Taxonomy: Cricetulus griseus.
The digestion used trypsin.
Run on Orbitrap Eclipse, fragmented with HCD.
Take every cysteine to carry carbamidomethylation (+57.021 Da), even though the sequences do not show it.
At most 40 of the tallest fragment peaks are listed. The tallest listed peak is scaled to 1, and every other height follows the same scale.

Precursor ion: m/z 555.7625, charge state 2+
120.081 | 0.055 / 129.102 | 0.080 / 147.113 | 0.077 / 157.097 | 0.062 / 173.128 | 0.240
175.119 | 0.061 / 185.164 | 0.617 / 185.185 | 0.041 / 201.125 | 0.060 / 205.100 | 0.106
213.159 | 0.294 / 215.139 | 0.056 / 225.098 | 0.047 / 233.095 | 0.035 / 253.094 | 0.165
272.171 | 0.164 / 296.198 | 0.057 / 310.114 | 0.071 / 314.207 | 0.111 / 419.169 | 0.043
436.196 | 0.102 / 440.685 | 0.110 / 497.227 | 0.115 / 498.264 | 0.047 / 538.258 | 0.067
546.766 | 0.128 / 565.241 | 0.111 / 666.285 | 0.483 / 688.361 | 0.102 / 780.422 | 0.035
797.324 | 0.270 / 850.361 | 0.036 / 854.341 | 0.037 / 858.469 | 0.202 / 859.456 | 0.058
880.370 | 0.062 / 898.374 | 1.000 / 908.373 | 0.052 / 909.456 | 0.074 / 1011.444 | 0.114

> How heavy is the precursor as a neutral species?
Multiplying (m/z − 1.00728) by 2 gives a neutral mass of 1109.510 Da.

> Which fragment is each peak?
175.119 is y1, 436.196 is y3, 565.241 is y4, 666.285 is y5, 797.324 is y6, 898.374 is y7, 213.159 is b2, 314.207 is b3, 419.169 is y3-NH3, 880.370 is y7-H2O, 440.685 is y7-H2O^2+, 497.227 is y8-H2O^2+, 296.198 is b3-H2O, 185.164 is a2, 546.766 is parent-H2O^2+, 205.100 is internal TM-CO, 215.139 is internal LT, 233.095 is internal TM

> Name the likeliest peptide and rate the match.
#1 VLTMTETCR (90%)

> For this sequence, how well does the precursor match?
Error in ppm: -9.4 (calculated m/z 555.7677).

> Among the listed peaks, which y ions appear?
y1, y3, y4, y5, y6 and y7.